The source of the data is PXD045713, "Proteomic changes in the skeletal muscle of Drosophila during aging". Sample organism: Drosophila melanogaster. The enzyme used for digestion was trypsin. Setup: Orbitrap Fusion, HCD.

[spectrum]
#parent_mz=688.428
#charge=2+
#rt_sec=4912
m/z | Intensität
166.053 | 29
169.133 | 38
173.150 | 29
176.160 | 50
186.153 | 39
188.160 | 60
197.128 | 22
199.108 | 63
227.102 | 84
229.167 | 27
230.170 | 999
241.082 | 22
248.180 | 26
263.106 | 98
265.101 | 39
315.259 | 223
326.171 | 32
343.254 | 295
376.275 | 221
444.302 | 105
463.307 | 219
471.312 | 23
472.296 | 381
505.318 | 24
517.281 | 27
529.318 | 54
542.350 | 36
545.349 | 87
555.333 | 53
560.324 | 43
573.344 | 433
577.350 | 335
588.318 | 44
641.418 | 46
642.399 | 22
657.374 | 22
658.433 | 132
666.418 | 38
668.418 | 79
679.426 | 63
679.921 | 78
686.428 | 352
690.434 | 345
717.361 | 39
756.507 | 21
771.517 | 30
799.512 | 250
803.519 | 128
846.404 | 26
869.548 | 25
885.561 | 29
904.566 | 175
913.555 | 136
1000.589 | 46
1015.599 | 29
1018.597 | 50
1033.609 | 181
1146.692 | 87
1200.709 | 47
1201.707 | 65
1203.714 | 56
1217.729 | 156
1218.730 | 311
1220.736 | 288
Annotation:
376.28 → y1 +K[TMT6plex]
463.31 → y2 +S
577.35 → y3 +N
690.43 → y4 +L
803.52 → y5 +I
904.57 → y6 +T
1033.61 → y7 +E
343.25 → b1 +[TMT6plex]-L
472.30 → b2 +E
573.34 → b3 +T
686.43 → b4 +I
799.51 → b5 +L
913.56 → b6 +N
1000.59 → b7 +S
560.32 → y3-NH3
1015.60 → y7-H2O
555.33 → b3-H2O
668.42 → b4-H2O
315.26 → a1
444.30 → a2
545.35 → a3
658.43 → a4
771.52 → a5
885.56 → a6
679.43 → p-H2O++
679.92 → p-NH3++
230.17 → tag ion
Leading candidate: [TMT6plex]-LETILNSK[TMT6plex], highly likely
Monoisotopic mass: 1374.8488 Da
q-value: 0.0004
Source protein: FI07923p (Karybeta3, Q9VN44)
Location: 490-497
Taxon: Drosophila melanogaster
Precursor neutral mass: 1374.841 Da
Order taken from the database: none